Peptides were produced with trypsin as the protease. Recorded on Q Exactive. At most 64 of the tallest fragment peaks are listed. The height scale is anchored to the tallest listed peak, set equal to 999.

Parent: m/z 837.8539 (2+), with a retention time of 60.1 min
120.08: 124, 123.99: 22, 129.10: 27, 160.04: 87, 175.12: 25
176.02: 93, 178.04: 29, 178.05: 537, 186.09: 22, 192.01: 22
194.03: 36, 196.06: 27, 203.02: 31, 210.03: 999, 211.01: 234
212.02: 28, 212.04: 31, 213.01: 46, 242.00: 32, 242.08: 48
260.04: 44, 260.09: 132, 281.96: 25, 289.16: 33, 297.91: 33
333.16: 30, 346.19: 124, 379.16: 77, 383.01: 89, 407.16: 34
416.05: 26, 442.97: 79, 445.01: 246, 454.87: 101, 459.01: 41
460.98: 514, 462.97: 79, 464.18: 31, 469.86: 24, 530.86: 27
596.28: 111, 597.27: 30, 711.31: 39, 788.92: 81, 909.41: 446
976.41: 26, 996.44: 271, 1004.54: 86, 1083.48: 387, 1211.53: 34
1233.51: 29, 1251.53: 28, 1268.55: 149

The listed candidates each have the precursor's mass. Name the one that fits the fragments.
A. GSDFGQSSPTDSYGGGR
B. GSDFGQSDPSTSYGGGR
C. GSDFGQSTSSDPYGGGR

The answer is A. How many b and y ions does each candidate match? 13 for A, 11 for B and 10 for C.

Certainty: high, 99%
Assignments: immonium F (120.08), y1 (175.12), b3-H2O (242.08), b3 (260.09), y3 (289.16), internal-FGQ (333.16), y4 (346.19), a4 (379.16), b4 (407.16), b5 (464.18), y6 (596.28), y12-H2O²⁺ (597.27), y7 (711.31), y9 (909.41), y10 (996.44), y11 (1083.48), y12 (1211.53), y13-NH3 (1251.53), y13 (1268.55)